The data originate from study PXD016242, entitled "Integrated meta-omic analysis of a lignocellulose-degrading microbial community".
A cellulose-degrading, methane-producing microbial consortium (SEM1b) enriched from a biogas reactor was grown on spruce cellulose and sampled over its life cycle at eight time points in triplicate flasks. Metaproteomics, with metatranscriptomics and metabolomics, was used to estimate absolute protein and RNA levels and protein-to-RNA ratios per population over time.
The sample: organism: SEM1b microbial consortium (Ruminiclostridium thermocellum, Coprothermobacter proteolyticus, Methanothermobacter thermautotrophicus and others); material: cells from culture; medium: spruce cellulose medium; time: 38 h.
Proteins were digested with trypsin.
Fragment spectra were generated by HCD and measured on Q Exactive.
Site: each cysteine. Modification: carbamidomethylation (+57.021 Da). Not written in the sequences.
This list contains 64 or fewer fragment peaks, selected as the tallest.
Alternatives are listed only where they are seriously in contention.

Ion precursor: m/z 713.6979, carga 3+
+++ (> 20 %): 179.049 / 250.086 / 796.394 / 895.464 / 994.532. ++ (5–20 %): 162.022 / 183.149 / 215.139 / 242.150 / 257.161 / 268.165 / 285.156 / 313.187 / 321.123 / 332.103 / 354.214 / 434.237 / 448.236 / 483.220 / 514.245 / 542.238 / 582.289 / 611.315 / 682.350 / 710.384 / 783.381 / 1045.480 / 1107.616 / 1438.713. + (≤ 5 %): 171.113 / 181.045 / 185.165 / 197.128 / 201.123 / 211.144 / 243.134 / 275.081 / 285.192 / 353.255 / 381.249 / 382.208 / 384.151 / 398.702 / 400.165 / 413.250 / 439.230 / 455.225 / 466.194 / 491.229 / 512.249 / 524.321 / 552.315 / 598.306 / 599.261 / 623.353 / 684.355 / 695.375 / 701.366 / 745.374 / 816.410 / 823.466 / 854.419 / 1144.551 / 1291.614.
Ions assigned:
mz,ion
179.049,y1 +C
250.086,y2 +A
321.123,y3 +A
491.229,y5 +GI
701.366,y7 +PI
285.156,b4
413.250,b5 +K
682.350,b8 +PGD
796.394,b9 +N
398.702,b9++
895.464,b10 +V
448.236,b10++
994.532,b11 +V
1107.616,b12 +I
1438.713,b16
439.230,b10-H2O++
816.410,b18-NH3++
257.161,a4
171.113,int(GI)
183.149,int(PI-CO)
211.144,int(PI)
242.150,int(GIA)
268.165,int(GPI)
275.081,int(CGG)
313.187,int(NVV)
332.103,int(CGGG)
381.249,int(PIGI)
384.151,int(PGDN)
483.220,int(PGDNV)
582.289,int(PGDNVV)
Likeliest peptide: GGGIKPGDNVVICGGGPIGIAAC
Confidence in the match: 99%
Also possible: none
PTMs: only the fixed ones | Precursor error: +5.0 ppm | Share of listed intensity explained: 70% | Cleavages seen: 12 of 22 | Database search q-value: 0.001 | From protein: L-threonine 3-dehydrogenase Tdh (tdh, L7VMY8) | Species: Thermoclostridium stercorarium | Peptide ends: one end was not made by the enzyme